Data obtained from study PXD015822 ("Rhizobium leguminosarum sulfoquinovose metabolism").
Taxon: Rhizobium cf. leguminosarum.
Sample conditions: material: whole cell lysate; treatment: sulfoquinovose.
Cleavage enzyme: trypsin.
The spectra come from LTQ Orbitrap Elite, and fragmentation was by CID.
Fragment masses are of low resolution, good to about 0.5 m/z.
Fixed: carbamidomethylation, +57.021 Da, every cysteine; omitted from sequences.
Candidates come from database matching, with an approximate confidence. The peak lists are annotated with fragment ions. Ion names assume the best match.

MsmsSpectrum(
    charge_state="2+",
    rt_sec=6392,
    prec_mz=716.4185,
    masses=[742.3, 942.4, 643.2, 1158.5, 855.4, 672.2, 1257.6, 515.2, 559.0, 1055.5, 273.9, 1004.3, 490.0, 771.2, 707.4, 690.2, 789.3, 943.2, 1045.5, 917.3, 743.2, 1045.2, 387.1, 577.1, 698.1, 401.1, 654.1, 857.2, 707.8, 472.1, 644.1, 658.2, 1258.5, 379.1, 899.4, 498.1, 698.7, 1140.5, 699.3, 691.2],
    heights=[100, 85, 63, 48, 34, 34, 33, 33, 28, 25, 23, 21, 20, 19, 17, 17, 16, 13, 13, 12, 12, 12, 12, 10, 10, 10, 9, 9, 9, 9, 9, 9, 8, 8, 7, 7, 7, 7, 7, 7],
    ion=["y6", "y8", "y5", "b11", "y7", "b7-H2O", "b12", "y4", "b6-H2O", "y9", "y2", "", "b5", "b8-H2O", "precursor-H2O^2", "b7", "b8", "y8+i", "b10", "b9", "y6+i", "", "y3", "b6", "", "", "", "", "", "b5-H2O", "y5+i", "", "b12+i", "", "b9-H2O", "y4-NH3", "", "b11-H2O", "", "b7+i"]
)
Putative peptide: ASAFLSIVQQIVR (prob. 99%)
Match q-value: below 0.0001